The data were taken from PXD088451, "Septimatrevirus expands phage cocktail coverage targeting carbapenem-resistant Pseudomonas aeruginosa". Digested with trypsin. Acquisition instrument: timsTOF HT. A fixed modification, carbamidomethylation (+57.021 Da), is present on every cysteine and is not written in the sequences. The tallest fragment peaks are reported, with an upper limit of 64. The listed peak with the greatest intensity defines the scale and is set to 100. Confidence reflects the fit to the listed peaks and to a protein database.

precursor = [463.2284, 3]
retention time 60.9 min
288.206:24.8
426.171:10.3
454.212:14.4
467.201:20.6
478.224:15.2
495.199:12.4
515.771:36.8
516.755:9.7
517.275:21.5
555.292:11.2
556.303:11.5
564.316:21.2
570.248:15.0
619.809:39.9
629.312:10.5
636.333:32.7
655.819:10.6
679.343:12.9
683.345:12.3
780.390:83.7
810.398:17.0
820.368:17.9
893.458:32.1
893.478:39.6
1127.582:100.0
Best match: MEPHITDEFLR
How sure: secure
Precursor mass error: +2.3 ppm | Intensity explained: 60% | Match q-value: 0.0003 | Observed mass: 1386.663 Da
Annotated peaks: y2 288.206 | y4 564.316 | y5 679.343 | y6 780.390 | y7 893.478 | y8++ 515.771 | y9 1127.582 | b4 495.199 | y9-H2O++ 555.292 | y10-H2O++ 619.809